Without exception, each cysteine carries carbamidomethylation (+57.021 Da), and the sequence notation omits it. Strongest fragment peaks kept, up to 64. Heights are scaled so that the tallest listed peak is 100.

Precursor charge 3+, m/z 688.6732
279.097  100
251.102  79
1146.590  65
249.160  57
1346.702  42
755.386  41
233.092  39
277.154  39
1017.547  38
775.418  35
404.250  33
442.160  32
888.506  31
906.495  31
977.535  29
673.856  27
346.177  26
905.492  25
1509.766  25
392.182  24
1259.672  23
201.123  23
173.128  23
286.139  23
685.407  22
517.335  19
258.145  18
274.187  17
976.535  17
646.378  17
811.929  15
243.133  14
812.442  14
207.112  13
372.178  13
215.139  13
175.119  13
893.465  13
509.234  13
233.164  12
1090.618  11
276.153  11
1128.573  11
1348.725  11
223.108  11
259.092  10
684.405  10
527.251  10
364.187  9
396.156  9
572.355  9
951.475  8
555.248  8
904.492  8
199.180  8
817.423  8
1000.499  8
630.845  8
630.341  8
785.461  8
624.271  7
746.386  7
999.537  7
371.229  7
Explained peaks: 276.153 is y2+ +EK, 404.250 is y3+ +K, 517.335 is y4+ +I, 646.378 is y5+ +E, 775.418 is y6+ +E, 888.506 is y7+ +L, 1017.547 is y8+ +E, 1146.590 is y9+ +E, 1259.672 is y10+ +I, 630.341 is y10++, 1346.702 is y11+ +S, 673.856 is y11++, 1509.766 is y12+ +Y, 755.386 is y12++, 811.929 is y13++ +L, 893.465 is y14++ +Y, 279.097 is b2+ +YD, 442.160 is b3+ +Y, 555.248 is b4+ +L, 258.145 is y2-H2O+, 999.537 is y8-H2O+, 1128.573 is y9-H2O+, 746.386 is y12-H2O++, 251.102 is a2+, 527.251 is a4+, 173.128 is int(SI-CO), 201.123 is int(SI), 215.139 is int(IE-CO), 243.133 is int(IE), 249.160 is int(YL-CO), 259.092 is int(EE), 277.154 is int(YL), 346.177 is int(LYS-H2O), 364.187 is int(LYS), 371.229 is int(EIK), 372.178 is int(IEE), 392.182 is int(DYL), 630.845 is y10++ isotope
Rank 1: YDYLYSIEELEEIKEK, 99%
Chemical formula: C95H142N18O33
Monoisotopic mass: 2062.9987 Da
Precursor error: -0.4 ppm
Share of listed intensity explained: 72%
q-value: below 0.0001
Protein match: DUF72 domain-containing protein (aq_1408, O67407)
Precursor neutral mass: 2062.998 Da

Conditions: The analysed material came from Aquifex aeolicus. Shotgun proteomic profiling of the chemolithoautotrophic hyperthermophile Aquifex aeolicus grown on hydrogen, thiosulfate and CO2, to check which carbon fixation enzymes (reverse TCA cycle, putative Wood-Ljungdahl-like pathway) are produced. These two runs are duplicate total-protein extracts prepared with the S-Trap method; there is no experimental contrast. The sample: strain: VF5; material: cells; medium: SME mineral medium with thiosulfate under H2/CO2; time: late exponential phase; extract: total protein extract (5% SDS), S-Trap digestion. Proteolytic enzyme: trypsin. Acquisition details: instrument Q Exactive, fragmentation HCD.